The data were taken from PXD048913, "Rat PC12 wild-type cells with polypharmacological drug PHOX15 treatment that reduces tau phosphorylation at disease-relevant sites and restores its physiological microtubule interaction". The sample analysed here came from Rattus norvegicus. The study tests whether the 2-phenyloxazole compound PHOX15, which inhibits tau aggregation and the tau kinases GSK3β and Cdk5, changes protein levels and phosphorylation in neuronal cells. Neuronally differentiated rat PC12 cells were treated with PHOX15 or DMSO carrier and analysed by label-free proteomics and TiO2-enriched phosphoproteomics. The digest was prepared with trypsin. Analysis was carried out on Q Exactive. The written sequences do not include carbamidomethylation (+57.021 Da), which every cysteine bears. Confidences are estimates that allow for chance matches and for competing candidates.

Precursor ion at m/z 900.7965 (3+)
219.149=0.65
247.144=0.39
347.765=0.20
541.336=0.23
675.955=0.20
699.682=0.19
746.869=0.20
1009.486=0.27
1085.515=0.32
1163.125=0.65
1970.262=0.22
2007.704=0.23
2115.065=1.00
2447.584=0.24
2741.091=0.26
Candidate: VFEPLPHENKPLTLSSYQTDKEK (0.60)
Assigned peaks: a2 219.15, b2 247.14, y13-17^2+ 746.87, y9 1085.52, y20^2+ 1163.13, y18 2115.07